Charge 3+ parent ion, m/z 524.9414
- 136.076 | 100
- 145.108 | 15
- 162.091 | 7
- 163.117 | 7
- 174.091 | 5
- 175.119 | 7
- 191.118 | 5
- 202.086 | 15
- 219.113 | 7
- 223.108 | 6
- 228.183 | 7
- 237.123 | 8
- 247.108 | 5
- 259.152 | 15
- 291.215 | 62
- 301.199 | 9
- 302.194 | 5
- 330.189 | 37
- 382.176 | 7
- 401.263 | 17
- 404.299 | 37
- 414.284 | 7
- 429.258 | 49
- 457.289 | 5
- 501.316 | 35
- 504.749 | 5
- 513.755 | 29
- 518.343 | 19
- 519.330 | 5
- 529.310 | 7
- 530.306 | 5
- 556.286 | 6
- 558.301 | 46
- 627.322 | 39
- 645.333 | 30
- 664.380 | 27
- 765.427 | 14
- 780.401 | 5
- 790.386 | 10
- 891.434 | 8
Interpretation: [+144.1021]-NAVESYTYN[-17.0265]IK[+144.1021] (0.60); or anything else (0.40)
Neutral mass: 1571.802 Da
Matched peaks:
imm(Y)	136.076
whole tag	145.108
b_1	259.152
y_1	291.215
a_2	302.194
b_2	330.189
a_3	401.263
y_2	404.299
b_3	429.258
y_3	501.316
a_4	530.306
b_4	558.301
b_5-H2O	627.322
b_5	645.333
y_4	664.380
y_5	765.427
b_6-H2O	790.386
b_7-H2O	891.434

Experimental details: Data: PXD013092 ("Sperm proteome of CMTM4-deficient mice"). Sample organism: Mus musculus. The sample: material: sperm; itraq mix: Cmtm4 knockout and wild type. The proteins had been digested by trypsin. The measurements were made on Q Exactive.